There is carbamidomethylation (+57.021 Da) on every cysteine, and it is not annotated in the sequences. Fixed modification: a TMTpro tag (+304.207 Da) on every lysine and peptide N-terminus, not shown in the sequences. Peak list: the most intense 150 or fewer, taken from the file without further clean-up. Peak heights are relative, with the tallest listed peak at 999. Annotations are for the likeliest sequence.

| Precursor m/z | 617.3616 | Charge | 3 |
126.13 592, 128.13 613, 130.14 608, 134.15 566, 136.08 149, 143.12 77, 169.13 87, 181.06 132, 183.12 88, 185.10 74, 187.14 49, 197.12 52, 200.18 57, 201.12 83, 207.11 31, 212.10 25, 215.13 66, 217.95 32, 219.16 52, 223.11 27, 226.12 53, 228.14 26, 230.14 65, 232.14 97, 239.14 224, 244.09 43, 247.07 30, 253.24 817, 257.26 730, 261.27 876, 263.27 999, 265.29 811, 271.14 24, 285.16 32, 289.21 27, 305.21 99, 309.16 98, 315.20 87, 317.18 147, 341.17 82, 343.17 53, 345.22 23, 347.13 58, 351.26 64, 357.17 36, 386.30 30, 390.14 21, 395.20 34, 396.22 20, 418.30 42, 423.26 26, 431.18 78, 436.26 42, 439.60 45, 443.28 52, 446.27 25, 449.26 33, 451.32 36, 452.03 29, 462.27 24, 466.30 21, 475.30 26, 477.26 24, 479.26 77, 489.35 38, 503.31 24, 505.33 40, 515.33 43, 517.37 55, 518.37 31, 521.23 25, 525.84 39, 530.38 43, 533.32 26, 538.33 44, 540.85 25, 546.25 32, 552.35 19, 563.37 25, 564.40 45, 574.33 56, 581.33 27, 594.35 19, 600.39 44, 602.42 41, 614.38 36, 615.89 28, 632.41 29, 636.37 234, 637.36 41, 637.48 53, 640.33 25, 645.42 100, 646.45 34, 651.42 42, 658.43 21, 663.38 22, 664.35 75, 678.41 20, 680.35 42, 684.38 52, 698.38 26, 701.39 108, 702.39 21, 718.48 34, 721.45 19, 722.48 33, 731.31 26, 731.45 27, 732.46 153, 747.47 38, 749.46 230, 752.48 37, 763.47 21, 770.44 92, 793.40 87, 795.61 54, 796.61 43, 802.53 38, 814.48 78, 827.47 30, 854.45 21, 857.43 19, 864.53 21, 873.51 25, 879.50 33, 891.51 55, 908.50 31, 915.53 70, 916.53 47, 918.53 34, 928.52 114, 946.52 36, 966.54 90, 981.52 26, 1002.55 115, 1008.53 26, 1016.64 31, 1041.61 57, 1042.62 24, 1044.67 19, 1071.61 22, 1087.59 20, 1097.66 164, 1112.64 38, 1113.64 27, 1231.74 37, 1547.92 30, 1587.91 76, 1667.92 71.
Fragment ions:
232.14: y2 +GR
345.22: y3 +I
701.39: y6 +QDL
814.48: y7 +L
915.53: y8 +T
1002.55: y9 +S
436.26: b1 +M
636.37: b3 +LS
749.46: b4 +L
684.38: y6-NH3
449.26: y8-H2O++
731.45: b4-H2O
126.13: reporter ion
128.13: reporter ion
130.14: reporter ion
134.15: reporter ion
702.39: y6 iso1
916.53: y8 iso1
Best match: MLSLVSTLQDLIGR
Certainty: 90%
Modified residues: only the fixed ones | Formula: C75[13C]7H145N19[15N]2O24S | Calculated monoisotopic mass: 1849.0668 Da | Mass error: -2.0 ppm | Precursor neutral mass: 1849.063 Da | Order not shown by the fragments: L2-S3, Q9-L11, G13-R14

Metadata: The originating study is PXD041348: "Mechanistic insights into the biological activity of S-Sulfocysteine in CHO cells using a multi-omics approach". Sampled organism(s): Cricetulus griseus. Conditions of this sample: run type: fraction series; strain: CHO-K1 GS; material: cells; extract: tryptic peptides, high pH reversed-phase fraction; fraction: fraction 4. Peptides were produced with trypsin as the protease. Spectrometer: timsTOF Pro.